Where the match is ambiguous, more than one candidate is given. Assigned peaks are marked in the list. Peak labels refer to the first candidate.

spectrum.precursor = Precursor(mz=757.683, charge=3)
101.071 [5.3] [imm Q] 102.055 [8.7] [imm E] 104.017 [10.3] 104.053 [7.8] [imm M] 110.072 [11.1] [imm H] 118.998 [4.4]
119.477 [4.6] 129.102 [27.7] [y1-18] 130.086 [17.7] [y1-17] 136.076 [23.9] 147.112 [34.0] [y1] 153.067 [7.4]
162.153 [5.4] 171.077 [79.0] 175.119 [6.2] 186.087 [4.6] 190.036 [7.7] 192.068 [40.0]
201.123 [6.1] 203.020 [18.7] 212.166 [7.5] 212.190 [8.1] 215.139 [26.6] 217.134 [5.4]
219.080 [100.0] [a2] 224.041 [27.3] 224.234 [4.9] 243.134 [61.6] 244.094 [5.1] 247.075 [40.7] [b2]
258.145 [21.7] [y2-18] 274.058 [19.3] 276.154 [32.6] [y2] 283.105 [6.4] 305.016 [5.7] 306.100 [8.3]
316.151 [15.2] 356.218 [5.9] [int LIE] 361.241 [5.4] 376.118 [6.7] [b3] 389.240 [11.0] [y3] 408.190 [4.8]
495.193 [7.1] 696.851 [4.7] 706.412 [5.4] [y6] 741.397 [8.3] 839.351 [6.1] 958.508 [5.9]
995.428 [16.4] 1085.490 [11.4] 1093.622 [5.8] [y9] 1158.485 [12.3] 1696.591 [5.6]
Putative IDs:
1. DMENGQTTEGDHLHGFLIEK | 0.45
2. DMENGQTTEGDHLHGFLLEK | 0.45
I/L variants: identical fragment masses.

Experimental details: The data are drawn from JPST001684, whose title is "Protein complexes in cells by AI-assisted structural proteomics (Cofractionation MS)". Organism(s): Bacillus subtilis subsp. subtilis str. 168. Recorded for this sample: strain: 168. Digestion protease: trypsin. Data acquired on Q Exactive.